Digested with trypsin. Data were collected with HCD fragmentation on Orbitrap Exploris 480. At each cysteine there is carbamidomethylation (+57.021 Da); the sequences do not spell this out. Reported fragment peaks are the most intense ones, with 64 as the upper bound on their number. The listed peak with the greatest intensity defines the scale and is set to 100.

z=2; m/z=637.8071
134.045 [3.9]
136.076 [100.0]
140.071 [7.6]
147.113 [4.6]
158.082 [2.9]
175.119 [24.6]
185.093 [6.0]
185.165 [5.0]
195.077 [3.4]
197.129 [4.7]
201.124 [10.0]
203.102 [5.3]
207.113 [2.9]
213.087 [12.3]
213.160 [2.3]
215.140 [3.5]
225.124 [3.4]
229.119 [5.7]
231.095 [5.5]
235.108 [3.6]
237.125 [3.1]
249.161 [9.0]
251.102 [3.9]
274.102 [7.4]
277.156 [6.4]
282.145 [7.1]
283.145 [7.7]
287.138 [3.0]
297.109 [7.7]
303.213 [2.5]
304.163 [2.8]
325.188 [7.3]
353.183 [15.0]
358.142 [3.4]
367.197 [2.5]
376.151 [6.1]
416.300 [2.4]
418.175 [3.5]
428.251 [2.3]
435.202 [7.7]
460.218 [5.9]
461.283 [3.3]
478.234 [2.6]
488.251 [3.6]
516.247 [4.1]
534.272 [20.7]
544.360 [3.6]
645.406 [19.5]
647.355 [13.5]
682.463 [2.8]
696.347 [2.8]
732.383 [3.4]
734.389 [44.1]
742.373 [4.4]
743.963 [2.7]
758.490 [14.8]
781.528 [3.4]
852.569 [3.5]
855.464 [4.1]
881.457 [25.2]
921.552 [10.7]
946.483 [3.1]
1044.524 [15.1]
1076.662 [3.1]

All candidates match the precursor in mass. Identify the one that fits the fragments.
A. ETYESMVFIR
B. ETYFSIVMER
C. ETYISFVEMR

ETYFSIVMER (B). Matches (b and y ions) = 4 for A, 9 for B and 6 for C.

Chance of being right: 0.99
Peak identities: 136.08 = imm Y; 175.12 = y1; 185.17 = internal IV-CO; 201.12 = internal SI; 203.10 = a2; 207.11 = internal FS-CO; 213.09 = b2-H2O; 213.16 = internal IV; 231.10 = b2; 235.11 = internal FS; 287.14 = y2-NH3; 304.16 = y2; 376.15 = b3-H2O; 418.18 = y3-NH3; 435.20 = y3; 534.27 = y4; 647.36 = y5; 734.39 = y6; 881.46 = y7; 1044.52 = y8